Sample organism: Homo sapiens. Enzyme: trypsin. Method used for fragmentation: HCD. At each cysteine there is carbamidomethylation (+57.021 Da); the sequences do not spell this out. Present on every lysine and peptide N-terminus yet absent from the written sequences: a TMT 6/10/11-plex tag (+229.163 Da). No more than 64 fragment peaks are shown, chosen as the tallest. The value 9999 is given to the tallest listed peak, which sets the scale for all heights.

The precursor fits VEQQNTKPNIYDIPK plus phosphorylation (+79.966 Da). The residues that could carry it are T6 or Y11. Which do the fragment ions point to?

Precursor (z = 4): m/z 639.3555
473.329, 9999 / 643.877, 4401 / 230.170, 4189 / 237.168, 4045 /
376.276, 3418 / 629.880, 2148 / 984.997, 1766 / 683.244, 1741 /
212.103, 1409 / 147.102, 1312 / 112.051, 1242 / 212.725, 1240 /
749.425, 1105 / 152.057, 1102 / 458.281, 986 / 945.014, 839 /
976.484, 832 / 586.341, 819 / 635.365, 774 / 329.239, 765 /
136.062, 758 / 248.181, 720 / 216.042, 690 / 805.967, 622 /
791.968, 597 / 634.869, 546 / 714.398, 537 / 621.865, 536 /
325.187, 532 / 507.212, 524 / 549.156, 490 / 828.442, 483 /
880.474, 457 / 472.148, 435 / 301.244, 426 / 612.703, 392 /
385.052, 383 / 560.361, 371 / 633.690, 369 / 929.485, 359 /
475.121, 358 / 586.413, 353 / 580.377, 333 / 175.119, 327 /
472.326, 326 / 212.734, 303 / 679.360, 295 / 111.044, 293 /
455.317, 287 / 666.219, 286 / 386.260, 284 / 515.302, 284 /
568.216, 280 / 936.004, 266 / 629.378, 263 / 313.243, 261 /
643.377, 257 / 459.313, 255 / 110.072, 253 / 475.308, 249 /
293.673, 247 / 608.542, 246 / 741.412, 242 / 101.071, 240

The site is Y11: VEQQNTKPNIY[Phospho]DIPK. Evidence: b7²⁺ at 643.877, b9²⁺ at 749.425 and b10²⁺ at 805.967. Fits Y11. Does not fit T6.

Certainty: secure, 99%
Fragment assignments:
101.071 → immonium Q
212.103 → int(PN)
216.042 → immonium Y(ph)
230.170 → tag ion
237.168 → y2²⁺
301.244 → a1
325.187 → int(PNI)
329.239 → b1
376.276 → y1
455.317 → y2-H2O
458.281 → b2
459.313 → int(TK)
472.148 → int(IY[Phospho]D)
473.329 → y2
568.216 → int(PNIY[Phospho])
586.341 → b3
586.413 → y3
634.869 → b7-H2O²⁺
635.365 → b7-NH3²⁺
643.877 → b7²⁺
683.244 → int(PNIY[Phospho]D)
714.398 → b4
749.425 → b9²⁺
805.967 → b10²⁺
828.442 → b5
929.485 → b6
976.484 → b12-NH3²⁺
984.997 → b12²⁺